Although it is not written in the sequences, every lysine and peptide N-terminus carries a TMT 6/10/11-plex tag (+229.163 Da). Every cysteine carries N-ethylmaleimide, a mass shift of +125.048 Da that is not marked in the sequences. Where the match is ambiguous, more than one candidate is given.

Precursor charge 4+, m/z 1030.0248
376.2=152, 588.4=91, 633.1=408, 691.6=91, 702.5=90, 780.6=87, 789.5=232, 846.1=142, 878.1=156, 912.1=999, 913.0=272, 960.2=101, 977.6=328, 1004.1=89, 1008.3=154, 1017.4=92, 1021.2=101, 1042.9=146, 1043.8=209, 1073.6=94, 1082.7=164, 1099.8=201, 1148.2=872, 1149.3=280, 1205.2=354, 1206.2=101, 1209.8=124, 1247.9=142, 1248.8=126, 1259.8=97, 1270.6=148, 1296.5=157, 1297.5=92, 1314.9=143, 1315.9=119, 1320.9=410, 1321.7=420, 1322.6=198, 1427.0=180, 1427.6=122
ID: NLKETMCSSMNPIMAQCFDKSELSDK
Confidence: 99%
Other contenders: none
Elemental formula: C165[13C]16H294N38[15N]4O55S5; Mass error: +4.4 ppm; Share of listed intensity explained: 60%; Cleavages seen: 14 of 25; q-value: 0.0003; From protein: Unconventional myosin-Ic (Myo1c, Q9WTI7); Location: 569-594; Order not shown by the fragments: N1-M6, A15-Q16, F18-D19, K20-E22, L23-S24
Marked peaks: y1 at 376.2, b6++ at 588.4, y7++ at 633.1, y4 at 691.6, b7++ at 702.5, b9++ at 789.5, y10++ at 878.1, b11++ at 912.1, y12++ at 977.6, b13++ at 1017.4, y13++ at 1042.9, b14-H2O++ at 1073.6, b14++ at 1082.7, y14++ at 1099.8, y15++ at 1148.2, y16++ at 1205.2, b24+++ at 1209.8, y17++ at 1270.6, b17++ at 1296.5, b19++ at 1427.0

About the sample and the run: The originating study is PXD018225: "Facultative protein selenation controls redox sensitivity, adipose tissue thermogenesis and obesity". The sample derives from Mus musculus. Proteins were subjected to digestion with trypsin. Fragment spectra were generated by CID and measured on LTQ Orbitrap Velos. Expect fragment mass errors of up to 0.5 m/z.